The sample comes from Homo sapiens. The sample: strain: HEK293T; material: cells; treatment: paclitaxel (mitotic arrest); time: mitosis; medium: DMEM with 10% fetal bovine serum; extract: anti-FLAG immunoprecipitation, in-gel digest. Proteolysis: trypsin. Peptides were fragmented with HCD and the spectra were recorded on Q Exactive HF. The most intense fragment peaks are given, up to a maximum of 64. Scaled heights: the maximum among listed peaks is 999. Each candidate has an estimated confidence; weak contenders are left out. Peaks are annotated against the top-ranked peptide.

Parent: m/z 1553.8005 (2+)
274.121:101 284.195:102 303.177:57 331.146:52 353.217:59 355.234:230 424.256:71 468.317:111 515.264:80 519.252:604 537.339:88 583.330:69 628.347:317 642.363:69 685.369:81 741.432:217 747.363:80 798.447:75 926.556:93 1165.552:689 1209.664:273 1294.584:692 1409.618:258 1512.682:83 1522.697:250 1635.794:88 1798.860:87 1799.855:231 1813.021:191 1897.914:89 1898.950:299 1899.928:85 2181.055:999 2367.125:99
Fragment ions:
2181.055: y19
1294.584: y11
1165.552: y10
519.252: y4
628.347: b6
1209.664: b12
1409.618: y12
1522.697: y13
355.234: b4
741.432: b7
1813.021: b17
468.317: b5
284.195: b3
274.121: int(LC[+57.0215])
926.556: b9
1897.914: y16
1635.794: y14
1798.860: y15
747.363: y6
798.447: b8
303.177: y2
331.146: int(C[+57.0215]LG)
Sequences that fit:
1. VALALC[+57.0215]LGKPADVYLIDEPSAYLDSEQR [near certain]
Calculated mass: 3105.5693 Da
Observed mass: 3105.586 Da